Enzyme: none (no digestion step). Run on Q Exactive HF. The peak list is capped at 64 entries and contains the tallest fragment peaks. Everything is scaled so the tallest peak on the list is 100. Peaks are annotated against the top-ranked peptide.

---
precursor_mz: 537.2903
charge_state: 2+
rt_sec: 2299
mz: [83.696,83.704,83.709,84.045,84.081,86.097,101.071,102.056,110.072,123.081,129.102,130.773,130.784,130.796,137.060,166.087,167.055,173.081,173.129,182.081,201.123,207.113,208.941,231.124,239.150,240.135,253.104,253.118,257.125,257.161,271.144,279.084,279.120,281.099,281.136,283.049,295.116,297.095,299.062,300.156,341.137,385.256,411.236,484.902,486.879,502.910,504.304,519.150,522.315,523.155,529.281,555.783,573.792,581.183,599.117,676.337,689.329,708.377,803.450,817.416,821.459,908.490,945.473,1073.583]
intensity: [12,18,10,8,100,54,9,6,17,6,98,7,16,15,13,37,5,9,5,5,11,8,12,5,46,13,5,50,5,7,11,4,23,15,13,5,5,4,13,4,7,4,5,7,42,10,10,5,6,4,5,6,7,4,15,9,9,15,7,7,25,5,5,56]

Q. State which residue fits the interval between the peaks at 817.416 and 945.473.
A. Gap of 128.057 observed, consistent with residue mass 128.059 for glutamine (Q).

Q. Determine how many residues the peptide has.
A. Peptide length = 9 residues.

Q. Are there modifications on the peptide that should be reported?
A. Nope.

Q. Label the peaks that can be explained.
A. y1 (166.09) | y2 (253.12) | y6 (689.33) | y7 (817.42) | y8 (945.47) | b2 (257.16) | b3 (385.26) | b4 (522.32) | b6 (708.38) | b7 (821.46) | b7²⁺ (411.24) | b8 (908.49) | b2-H2O (239.15) | b2-NH3 (240.14) | b4-H2O (504.30) | b7-H2O (803.45) | int(GEI) (300.16) | Imm-E-H2O (84.05) | Imm-K-NH3 (84.08) | Imm-L/I (86.10) | Imm-Q (101.07) | Imm-E (102.06) | Imm-H (110.07)

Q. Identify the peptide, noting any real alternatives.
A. KQKHGEISF [confident, 99%]

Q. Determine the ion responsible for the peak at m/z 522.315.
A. m/z 522.315 is identified as b4, representing the first 4 residues (KQKH), charge 1+.

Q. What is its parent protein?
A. A-kinase anchor protein 9 (AKAP9, Q99996), residues 967 to 975.